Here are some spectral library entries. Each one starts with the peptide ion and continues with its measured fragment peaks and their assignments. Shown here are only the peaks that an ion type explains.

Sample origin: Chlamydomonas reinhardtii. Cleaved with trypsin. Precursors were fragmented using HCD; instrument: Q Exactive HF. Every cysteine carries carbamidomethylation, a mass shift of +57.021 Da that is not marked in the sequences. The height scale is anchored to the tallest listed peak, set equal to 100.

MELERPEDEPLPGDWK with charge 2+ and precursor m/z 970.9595
147.113	29	y1
155.082	20	int. PG
159.091	67	imm. W
227.103	9	int. PE
233.095	15	a2
261.091	21	b2
270.108	100	int. PGD
316.166	12	y2-NH3
333.192	64	y2
374.175	10	b3
456.188	12	int. PGDW
505.240	9	y4
602.297	46	y5
659.318	29	b5
885.413	9	b7
1000.440	92	b8
1129.492	35	b9
1311.624	90	a11
1339.629	25	b11
1608.724	37	b14
Match probability: 0.99

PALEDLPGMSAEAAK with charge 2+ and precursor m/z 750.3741
129.102	40	y1-H2O
141.102	70	a2
147.113	32	y1
169.097	100	b2
218.150	11	y2
282.181	17	b3
358.162	18	int. LED
411.223	15	b4
526.252	13	b5
861.412	22	y9
Match probability: 0.99